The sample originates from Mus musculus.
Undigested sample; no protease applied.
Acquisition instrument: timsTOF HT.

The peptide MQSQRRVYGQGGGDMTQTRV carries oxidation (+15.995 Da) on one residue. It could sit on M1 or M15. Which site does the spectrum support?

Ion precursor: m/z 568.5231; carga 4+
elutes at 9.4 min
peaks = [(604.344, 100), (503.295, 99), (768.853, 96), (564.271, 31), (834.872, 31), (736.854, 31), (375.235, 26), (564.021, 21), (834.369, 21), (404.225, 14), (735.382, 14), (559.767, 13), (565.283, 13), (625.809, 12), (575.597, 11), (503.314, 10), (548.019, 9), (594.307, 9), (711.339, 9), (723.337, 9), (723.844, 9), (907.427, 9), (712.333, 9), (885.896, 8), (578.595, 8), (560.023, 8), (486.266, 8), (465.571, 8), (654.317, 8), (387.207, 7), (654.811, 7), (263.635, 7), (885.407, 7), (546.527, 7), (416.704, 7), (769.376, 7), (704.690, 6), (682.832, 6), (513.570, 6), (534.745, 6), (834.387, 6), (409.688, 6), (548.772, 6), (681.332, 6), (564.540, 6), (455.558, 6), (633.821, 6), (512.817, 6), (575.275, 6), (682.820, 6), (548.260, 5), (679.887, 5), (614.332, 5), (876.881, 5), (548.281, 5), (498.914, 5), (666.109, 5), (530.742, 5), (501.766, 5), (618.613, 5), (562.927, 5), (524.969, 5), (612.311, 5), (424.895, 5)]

A modification at M1 accounts for b10^2+ at 625.809, y6 at 735.382 and b14^2+ at 768.853, whereas one at M15 does not. Result: site M1, M[Oxidation]QSQRRVYGQGGGDMTQTRV.

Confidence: 0.99
Fragment matches: 375.235 [y3], 503.295 [y4], 604.344 [y5], 735.382 [y6], 907.427 [y8], 575.275 [y11^2+], 594.307 [y16^3+], 625.809 [b10^2+], 654.317 [b11^2+], 682.832 [b12^2+], 455.558 [b12^3+], 711.339 [b13^2+], 768.853 [b14^2+], 834.369 [b15^2+], 486.266 [y4-NH3], 416.704 [y7-H2O^2+], 564.021 [prec-H2O^4+], 564.271 [prec-NH3^4+], 834.872 [b15^2+ 13C]